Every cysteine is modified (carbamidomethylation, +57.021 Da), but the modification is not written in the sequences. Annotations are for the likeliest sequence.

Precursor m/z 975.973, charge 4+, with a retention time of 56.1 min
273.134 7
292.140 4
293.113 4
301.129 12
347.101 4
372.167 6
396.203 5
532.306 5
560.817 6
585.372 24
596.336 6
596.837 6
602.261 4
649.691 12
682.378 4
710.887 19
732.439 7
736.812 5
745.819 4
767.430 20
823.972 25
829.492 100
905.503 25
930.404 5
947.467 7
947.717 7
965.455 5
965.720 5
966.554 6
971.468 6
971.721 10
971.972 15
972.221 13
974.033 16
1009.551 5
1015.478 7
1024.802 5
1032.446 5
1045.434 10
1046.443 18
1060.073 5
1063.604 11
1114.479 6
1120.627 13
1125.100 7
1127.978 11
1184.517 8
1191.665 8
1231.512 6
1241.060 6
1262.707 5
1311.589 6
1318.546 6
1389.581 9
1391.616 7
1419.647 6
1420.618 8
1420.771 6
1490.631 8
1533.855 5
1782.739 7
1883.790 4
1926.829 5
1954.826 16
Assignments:
- 585.37: y5
- 732.44: y6 +F
- 829.49: y7 +P
- 966.55: y8 +H
- 1063.60: y9 +P
- 532.31: y9 2+
- 1120.63: y10 +G
- 560.82: y10 2+
- 1191.67: y11 +A
- 596.34: y11 2+
- 1262.71: y12 +A
- 682.38: y13 2+ +T
- 1420.77: y14 +G
- 710.89: y14 2+
- 1533.86: y15 +L
- 767.43: y15 2+
- 823.97: y16 2+ +L
- 905.50: y17 2+ +Y
- 974.03: y18 2+ +H
- 649.69: y18 3+
- 1009.55: y19 2+ +A
- 1060.07: y20 2+ +T
- 347.10: b3 +DAC
- 930.40: b8
- 1045.43: b9 +D
- 1231.51: b10 +W
- 1318.55: b11 +S
- 1389.58: b12 +A
- 1490.63: b13 +T
- 745.82: b13 2+
- 1782.74: b15 +YE
- 1883.79: b16 +T
- 1954.83: b17 +A
- 1046.44: b18 2+ +H
- 1127.98: b19 2+ +Y
- 1184.52: b20 2+ +L
- 1241.06: b21 2+ +L
- 1419.65: b26 2+
- 1024.80: b28 3+ +PH
- 736.81: b13-H2O 2+
- 1311.59: b23-NH3 2+
- 1926.83: a17
- 971.47: precursor-H2O 4+
- 971.72: precursor-NH3 4+
- 273.13: int. HY-CO
- 292.14: int. GPH
- 293.11: int. YE
- 301.13: int. HY
- 372.17: int. AHY
- 596.84: y11 2+ 13C
- 971.97: precursor-NH3 4+ 13C
- 972.22: precursor-NH3 4+ 13C2
Sequences that fit: {"DACNEALRDWSATYETAHYLLGTAAGPHPFPTIVR": "99%"}
Molecular formula: C174H258N48O53S; Explained intensity: 88%; Protein: Tryptophan synthase beta chain (trpB, B6EJA3); Protein positions: 167-201; Protein's organism: Aliivibrio salmonicida; Residues the ladder does not order: D1-C3, N4-R8, Y14-E15, P31-R35

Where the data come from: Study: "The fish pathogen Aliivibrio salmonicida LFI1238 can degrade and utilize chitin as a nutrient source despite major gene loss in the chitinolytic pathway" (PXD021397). Sample organism: Aliivibrio salmonicida LFI1238. Conditions of this sample: strain: LFI1238; medium: minimal medium with 1% beta-chitin as sole carbon source; time: mid-exponential phase. Peptides were generated by digestion with trypsin. Run on Q Exactive, fragmented with HCD.